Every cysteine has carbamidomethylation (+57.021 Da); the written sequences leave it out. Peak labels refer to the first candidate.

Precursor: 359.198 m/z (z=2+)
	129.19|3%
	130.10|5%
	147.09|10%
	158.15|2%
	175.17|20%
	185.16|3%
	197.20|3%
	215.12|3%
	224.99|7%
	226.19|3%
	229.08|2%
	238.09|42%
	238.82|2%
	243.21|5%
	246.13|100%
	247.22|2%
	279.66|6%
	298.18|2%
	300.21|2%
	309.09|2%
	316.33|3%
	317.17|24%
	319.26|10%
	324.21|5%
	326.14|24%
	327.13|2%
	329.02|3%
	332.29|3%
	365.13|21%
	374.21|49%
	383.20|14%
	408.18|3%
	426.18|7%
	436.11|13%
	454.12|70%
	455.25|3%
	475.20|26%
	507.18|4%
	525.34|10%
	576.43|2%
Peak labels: {"246.13": "y2", "374.21": "y4", "238.09": "y5++", "475.20": "y5", "317.17": "y3", "326.14": "b3-H2O", "175.17": "y1", "383.20": "b4-H2O", "525.34": "b6-H2O", "243.21": "b2", "215.12": "a2"}
Proposed sequence: ELTGAAR
How sure: 99%
Modifications: none
Monoisotopic mass: 716.3817 Da
Matched intensity: 61%
Bonds covered: 5 of 6
From protein: Thrombospondin-1 (THBS1, P07996)
Organism: Homo sapiens
Neutral mass: 716.381 Da
Termini: one end was not made by the enzyme
Residues whose order the peaks leave open: E1-L2

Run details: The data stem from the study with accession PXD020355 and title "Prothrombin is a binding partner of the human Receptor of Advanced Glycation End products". Source species: Homo sapiens. The study searched for new binding partners of the receptor for advanced glycation end products (RAGE) in human plasma. It used pull-down assays with the RAGE ectodomain, separated the bound proteins by SDS-PAGE, and identified excised gel bands by LC-MS/MS. Each run is one gel spot or band from a pull-down experiment. Recorded for this sample: material: plasma; extract: pull-down eluate, SDS-PAGE gel band, trypsin and chymotrypsin in-gel digest; fraction: gel spot 61. For digestion, trypsin was used. The fragmentation method was CID, and the measurements were made on LTQ Orbitrap. Fragment m/z values are accurate only to about 0.5.